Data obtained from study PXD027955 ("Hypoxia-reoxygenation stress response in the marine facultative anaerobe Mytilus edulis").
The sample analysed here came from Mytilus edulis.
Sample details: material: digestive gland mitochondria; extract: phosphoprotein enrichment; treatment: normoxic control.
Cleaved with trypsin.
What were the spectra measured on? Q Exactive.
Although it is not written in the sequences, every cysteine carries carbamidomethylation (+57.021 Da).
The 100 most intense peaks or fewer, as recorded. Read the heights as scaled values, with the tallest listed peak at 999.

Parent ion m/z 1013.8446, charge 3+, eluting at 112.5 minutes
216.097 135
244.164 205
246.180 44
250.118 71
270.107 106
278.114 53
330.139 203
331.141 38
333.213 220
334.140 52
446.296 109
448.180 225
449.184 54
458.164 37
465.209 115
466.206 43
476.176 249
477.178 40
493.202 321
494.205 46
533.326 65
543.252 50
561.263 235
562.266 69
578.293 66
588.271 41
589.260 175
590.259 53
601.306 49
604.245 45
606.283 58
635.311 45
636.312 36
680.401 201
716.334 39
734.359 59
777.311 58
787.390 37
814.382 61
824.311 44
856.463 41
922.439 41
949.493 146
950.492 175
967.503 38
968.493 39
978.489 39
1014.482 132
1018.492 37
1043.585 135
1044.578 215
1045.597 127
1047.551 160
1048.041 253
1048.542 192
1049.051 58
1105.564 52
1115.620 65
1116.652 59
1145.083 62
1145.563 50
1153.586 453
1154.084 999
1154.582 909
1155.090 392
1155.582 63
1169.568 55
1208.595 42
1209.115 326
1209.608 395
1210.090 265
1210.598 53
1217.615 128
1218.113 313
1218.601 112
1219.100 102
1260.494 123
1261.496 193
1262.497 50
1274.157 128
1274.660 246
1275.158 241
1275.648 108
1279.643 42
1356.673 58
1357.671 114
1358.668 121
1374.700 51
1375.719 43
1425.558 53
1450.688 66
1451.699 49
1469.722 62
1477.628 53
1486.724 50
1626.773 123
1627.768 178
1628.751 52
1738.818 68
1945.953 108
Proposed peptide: SGANYIQPDGAFLVRPSETSPGDFSISVK
Estimated confidence: 0.90
Mass error: +4.4 ppm | Source protein: GRB2 (MEDL_57883, A0A8S3UXG3) | Neutral mass: 3038.512 Da
Fragment ions:
b3+: 216.097
y2+: 246.180
internal-PDG: 270.107
b4+: 330.139
b4+ iso1: 331.141
y3+: 333.213
y4+: 446.296
a5+: 465.209
b5-NH3+: 476.176
b5-NH3+ iso1: 477.178
b5+: 493.202
b5+ iso1: 494.205
y5+: 533.326
a6+: 578.293
b6-H2O+: 588.271
b6-NH3+: 589.260
b6-NH3+ iso1: 590.259
b6+: 606.283
y6+: 680.401
b7-H2O+: 716.334
b8-NH3+: 814.382
y9+: 949.493
y9+ iso1: 950.492
y20++: 1047.551
y22-NH3++: 1145.083
y22++: 1153.586
y22++ iso1: 1154.084
y22++ iso2: 1154.582
y22++ iso3: 1155.090
y23-H2O++: 1208.595
y23-NH3++: 1209.115
y23-NH3++ iso1: 1209.608
y23++: 1217.615
y23++ iso1: 1218.113
y24++: 1274.157
y24++ iso1: 1274.660
y24++ iso2: 1275.158
y14+: 1450.688
y14+ iso1: 1451.699